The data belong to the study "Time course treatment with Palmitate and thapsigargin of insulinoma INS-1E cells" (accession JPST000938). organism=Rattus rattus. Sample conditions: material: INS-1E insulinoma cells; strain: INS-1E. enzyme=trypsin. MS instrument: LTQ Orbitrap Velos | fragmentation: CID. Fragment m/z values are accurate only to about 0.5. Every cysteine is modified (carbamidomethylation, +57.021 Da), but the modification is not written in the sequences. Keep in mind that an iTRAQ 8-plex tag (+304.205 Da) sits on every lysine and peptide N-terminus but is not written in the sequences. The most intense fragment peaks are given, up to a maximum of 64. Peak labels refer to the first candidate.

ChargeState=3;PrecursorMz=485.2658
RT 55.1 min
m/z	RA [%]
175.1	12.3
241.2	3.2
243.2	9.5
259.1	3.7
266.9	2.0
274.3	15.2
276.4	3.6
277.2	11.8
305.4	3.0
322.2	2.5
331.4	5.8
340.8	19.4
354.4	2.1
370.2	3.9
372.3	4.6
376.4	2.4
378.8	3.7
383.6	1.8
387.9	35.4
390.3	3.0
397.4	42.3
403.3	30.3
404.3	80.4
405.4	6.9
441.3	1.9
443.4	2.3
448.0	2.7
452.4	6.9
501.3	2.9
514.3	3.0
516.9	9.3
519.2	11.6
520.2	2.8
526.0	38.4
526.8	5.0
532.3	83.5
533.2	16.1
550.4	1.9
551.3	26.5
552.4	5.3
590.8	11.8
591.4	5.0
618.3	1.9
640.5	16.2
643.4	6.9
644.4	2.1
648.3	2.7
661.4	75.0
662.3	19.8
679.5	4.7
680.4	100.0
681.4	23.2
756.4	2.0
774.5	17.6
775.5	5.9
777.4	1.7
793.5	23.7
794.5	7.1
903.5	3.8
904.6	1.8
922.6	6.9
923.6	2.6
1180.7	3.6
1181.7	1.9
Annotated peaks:
175.1 → y1 +R
274.3 → y2 +V
403.3 → y3 +E
532.3 → y4 +E
661.4 → y5 +E
331.4 → y5^2+
774.5 → y6 +L
387.9 → y6^2+
903.5 → y7 +E
452.4 → y7^2+
526.0 → y8^2+ +F
404.3 → b1 +V
551.3 → b2 +F
680.4 → b3 +E
340.8 → b3^2+
793.5 → b4 +L
397.4 → b4^2+
922.6 → b5 +E
1180.7 → b7 +EE
590.8 → b7^2+
640.5 → b8^2+ +V
514.3 → y4-H2O
643.4 → y5-H2O
322.2 → y5-H2O^2+
378.8 → y6-H2O^2+
443.4 → y7-H2O^2+
516.9 → y8-H2O^2+
376.4 → a1
405.4 → b1 isotope
533.2 → y4 isotope
552.4 → b2 isotope
662.3 → y5 isotope
681.4 → b3 isotope
794.5 → b4 isotope
923.6 → b5 isotope
1181.7 → b7 isotope
Putative IDs: {"VFELEEEVR": "near certain"}
Modified residues: only the fixed ones | Molecular formula: C58[13C]7H104N15[15N]O21 | Precursor mass error: -0.8 ppm | Intensity explained: 88% | Observed mass: 1452.776 Da | Order not fixed by the main ion series: none